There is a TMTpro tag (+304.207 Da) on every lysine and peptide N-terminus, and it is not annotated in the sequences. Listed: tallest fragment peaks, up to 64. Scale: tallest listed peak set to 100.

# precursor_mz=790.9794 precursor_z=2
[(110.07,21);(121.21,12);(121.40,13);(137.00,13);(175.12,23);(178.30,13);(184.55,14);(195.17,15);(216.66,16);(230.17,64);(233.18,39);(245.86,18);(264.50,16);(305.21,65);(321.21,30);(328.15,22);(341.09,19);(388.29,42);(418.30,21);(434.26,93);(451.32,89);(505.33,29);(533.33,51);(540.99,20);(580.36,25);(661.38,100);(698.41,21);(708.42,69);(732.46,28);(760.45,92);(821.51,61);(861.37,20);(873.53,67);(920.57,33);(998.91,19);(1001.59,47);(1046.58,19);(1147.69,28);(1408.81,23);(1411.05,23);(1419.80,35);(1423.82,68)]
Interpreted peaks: 305.21 = intact tag | 434.26 = b1 | 451.32 = y1 | 505.33 = a2 | 533.33 = b2 | 580.36 = y2 | 661.38 = b3 | 708.42 = y3 | 732.46 = a4 | 760.45 = b4 | 821.51 = y4 | 873.53 = b5 | 920.57 = y5 | 1001.59 = b6 | 1147.69 = y7
Best hit: EVQVLQEK
Conf.: 99%
PTMs: only the fixed ones | Molecular formula: C58[13C]14H123N13[15N]4O21 | Precursor mass error: +0.8 ppm | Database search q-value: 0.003 | Measured neutral mass: 1579.944 Da | Stretches of unproven order: none

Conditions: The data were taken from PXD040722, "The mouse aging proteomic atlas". Sample from Mus musculus. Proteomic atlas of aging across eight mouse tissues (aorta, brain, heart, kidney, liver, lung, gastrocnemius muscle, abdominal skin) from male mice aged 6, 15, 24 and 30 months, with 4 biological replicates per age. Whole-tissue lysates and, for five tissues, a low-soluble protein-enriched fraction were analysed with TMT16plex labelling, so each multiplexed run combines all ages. The sample: strain: C57BL/6J; genotype: wild type; mixed in run: ages 6, 15, 24 and 30 months. The enzyme used for digestion was trypsin. Instrument used: Orbitrap Fusion Lumos.